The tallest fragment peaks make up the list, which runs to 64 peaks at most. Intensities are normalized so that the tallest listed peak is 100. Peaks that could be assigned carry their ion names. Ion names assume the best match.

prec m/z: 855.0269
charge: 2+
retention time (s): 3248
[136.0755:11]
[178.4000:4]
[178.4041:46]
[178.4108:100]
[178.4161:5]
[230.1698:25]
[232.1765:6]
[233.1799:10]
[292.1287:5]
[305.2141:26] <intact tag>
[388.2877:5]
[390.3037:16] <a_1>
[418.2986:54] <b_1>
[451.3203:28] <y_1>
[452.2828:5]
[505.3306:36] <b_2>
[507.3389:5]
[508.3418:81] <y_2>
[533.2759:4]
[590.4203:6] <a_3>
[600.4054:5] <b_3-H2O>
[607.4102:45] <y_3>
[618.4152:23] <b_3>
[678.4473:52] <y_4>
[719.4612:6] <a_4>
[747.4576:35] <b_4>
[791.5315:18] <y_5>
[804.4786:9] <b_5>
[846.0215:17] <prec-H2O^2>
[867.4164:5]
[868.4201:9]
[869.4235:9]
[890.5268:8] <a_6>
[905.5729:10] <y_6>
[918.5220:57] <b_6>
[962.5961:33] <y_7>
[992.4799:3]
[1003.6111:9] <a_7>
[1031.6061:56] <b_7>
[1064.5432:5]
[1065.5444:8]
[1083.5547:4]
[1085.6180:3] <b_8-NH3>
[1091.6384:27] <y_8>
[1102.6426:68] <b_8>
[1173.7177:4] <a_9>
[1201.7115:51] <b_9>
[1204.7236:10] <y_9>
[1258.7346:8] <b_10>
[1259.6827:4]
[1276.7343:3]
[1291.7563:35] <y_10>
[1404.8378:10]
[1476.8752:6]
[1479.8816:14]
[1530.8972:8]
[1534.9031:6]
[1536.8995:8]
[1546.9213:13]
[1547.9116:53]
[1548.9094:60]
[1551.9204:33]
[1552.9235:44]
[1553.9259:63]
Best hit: (tmtpro)-LSIEGNIAVGK(tmtpro)
Posterior probability: 0.99
Runners-up: nothing close
Molecular formula: C64[13C]14H135N15[15N]4O22
Error: +0.7 ppm
Bonds covered: 10 of 10
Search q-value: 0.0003
Protein's organism: Homo sapiens
Precursor neutral mass: 1708.039 Da

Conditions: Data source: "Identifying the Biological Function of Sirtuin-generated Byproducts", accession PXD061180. Sample organism: Homo sapiens. Recorded for this sample: strain: HCT116; material: cell lysate; extract: soluble fraction after 48-58 °C heat gradient; multiplexed treatments: water control, O-acetyl-ADP-ribose, ADP-ribose, nicotinamide, NAD, AMP (1 mM each). The sample was digested using trypsin. Fragment spectra were generated by HCD and measured on Orbitrap Fusion Lumos.